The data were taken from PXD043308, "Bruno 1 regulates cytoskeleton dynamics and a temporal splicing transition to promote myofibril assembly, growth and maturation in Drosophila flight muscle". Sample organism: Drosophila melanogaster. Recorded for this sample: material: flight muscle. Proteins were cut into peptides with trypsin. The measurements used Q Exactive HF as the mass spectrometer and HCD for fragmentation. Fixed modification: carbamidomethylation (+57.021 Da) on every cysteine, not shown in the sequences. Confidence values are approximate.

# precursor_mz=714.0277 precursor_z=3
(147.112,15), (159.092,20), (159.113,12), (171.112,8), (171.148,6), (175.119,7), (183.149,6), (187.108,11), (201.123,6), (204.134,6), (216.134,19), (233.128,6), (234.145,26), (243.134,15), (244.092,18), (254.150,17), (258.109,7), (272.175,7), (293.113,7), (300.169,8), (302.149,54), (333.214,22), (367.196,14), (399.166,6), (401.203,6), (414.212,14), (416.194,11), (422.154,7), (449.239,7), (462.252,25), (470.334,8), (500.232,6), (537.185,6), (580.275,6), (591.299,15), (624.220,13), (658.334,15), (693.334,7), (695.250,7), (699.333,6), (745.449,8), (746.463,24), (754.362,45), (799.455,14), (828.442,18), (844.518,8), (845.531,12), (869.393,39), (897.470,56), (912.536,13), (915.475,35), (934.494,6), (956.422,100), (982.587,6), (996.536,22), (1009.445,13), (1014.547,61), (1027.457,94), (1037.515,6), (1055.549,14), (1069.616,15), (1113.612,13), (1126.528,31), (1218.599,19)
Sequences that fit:
1. SKLEQELSVVASDYEEVSK | very high, 99%
Chemical formula: C92H150N22O36
Backbone bonds with an ion: 13 of 18
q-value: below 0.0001
Source protein: Paramyosin, long form (Prm, P35415)
Protein positions: 658-676
Taxon: Drosophila melanogaster
Observed mass: 2139.061 Da
Peak identities: 147.112 = y(1); 159.113 = internal SV-CO; 171.112 = internal VA; 187.108 = internal SV; 201.123 = internal LS; 216.134 = b(2); 234.145 = y(2); 243.134 = internal LE; 258.109 = internal EQ; 293.113 = internal YE; 333.214 = y(3); 422.154 = internal YEE; 449.239 = b(8)-H2O^2+; 462.252 = y(4); 500.232 = internal LEQE; 537.185 = internal DYEE; 591.299 = y(5); 754.362 = y(6); 828.442 = b(7); 869.393 = y(7); 897.470 = b(8)-H2O; 915.475 = b(8); 956.422 = y(8); 996.536 = b(9)-H2O; 1009.445 = y(9)-H2O; 1014.547 = b(9); 1027.457 = y(9); 1113.612 = b(10); 1126.528 = y(10)